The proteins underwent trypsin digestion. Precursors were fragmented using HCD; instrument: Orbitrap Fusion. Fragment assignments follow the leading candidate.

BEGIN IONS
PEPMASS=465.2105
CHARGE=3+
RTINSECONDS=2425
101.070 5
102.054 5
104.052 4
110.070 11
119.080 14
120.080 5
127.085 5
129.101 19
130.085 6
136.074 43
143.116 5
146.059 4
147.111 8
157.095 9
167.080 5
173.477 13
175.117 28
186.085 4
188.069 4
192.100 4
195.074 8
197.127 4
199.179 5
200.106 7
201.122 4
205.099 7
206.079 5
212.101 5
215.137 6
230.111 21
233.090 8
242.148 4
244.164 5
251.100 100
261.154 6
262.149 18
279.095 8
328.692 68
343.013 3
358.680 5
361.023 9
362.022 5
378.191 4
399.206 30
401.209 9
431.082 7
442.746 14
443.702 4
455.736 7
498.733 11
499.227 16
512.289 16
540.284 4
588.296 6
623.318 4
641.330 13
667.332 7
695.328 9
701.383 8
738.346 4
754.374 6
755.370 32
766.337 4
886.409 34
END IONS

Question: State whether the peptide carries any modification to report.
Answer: Nope.

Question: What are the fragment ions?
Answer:
175.117 y1+ +R
262.149 y2+ +S
399.206 y3+ +H
200.106 y3++
512.289 y4+ +L
641.330 y5+ +E
755.370 y6+ +N
378.191 y6++
886.409 y7+ +M
279.095 b2+ +DY
623.318 y5-H2O+
738.346 y6-NH3+
498.733 y8-H2O++
499.227 y8-NH3++
251.100 a2+
212.101 int TQ-H2O
230.111 int TQ
101.070 imm. Q
102.054 imm. E
104.052 imm. M
110.070 imm. H
136.074 imm. Y

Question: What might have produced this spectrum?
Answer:
- DYTQMNELHSR | 0.99

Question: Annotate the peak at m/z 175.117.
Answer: m/z 175.117, ion y1+, the last residue (R), charge 1+.

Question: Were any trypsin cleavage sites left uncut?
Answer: It has none.

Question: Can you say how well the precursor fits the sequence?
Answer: The mass error is +0.3 ppm, as the calculated m/z is 465.2103.

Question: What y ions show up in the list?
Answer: y1, y2, y3, y4, y5, y6 and y7.